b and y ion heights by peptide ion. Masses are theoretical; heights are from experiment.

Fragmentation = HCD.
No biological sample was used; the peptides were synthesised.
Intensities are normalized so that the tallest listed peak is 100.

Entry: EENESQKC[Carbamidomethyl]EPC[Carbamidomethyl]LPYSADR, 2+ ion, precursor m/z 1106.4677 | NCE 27
175.119	30	y1
290.146	9	y2
448.215	9	y4
708.331	84	y6
855.882	26	y14^2
977.425	32	y16^2
1005.394	22	b8
1041.946	8	y17^2
1078.499	100	y9
1134.437	46	b9
1207.541	26	y10
1367.572	52	y11
1495.667	11	y12
1504.604	19	b12
1710.757	11	y14

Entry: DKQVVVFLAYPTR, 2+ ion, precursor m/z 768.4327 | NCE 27
175.119	4	y1
244.129	26	b2
372.188	34	b3
373.219	25	y3
465.276	1	b8^2
471.256	44	b4
536.283	34	y4
570.325	41	b5
607.320	34	y5
646.872	1	y11^2
669.393	26	b6
710.919	13	y12^2
720.404	28	y6
816.461	12	b7
867.472	79	y7
929.545	12	b8
966.541	100	y8
1000.583	16	b9
1065.609	100	y9
1163.646	9	b10
1164.678	64	y10
1292.736	32	y11

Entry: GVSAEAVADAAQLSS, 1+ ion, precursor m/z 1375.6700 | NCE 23
434.225	2	y4
444.209	2	b5
505.262	1	y5
515.246	9	b6
576.299	2	y6
614.314	23	b7
685.352	22	b8
691.326	5	y7
762.363	22	y8
800.378	23	b9
861.431	7	y9
871.416	43	b10
932.468	5	y10
942.453	57	b11
1061.511	2	y11
1070.511	49	b12
1132.548	1	y12
1183.595	100	b13
1219.580	3	y13
1270.627	35	b14

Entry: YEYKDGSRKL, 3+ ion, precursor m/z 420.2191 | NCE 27
132.102	4	y1
252.169	1	y4^2
260.197	2	y2
280.679	24	y5^2
292.639	1	b4^2
293.113	30	b2
338.193	15	y6^2
350.153	11	b5^2
402.240	31	y7^2
416.298	1	y3
456.177	2	b3
483.772	100	y8^2
500.230	1	b8^2
503.330	4	y4
548.293	74	y9^2
560.352	44	y5
564.278	8	b9^2
584.271	1	b4
675.378	87	y6
699.298	8	b5
803.473	5	y7